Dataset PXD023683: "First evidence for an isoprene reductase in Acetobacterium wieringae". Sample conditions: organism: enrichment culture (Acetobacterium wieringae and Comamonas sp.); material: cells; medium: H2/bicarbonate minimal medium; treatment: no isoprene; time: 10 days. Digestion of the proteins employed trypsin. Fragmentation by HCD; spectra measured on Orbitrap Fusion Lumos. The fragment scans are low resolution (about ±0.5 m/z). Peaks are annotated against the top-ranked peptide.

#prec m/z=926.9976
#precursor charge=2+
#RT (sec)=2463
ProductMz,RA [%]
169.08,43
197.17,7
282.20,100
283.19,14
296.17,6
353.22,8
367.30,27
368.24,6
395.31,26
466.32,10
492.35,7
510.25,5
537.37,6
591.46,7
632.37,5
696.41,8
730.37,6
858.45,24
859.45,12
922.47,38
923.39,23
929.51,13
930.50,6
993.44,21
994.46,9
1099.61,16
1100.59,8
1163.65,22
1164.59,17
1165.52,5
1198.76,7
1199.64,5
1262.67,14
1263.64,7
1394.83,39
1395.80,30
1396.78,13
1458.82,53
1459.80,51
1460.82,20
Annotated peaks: y4+ 510.25; y5+ 696.41; y7+ 922.47; y8+ 993.44; y10+ 1163.65; y11+ 1262.67; y13+ 1458.82; b2+ 169.08; b3+ 282.20; b4+ 395.31; b5+ 492.35; b6+ 591.46; a4+ 367.30; y7+ isotope 923.39; y8+ isotope 994.46; y10+ isotope 1164.59; y11+ isotope 1263.64; y13+ isotope 1459.80
ID: PALLPVVGIAPEWM(ox)SEK
Estimated probability: 0.99
Mods: oxidation on M14
Monoisotopic mass: 1851.9805 Da
Share of listed intensity explained: 64%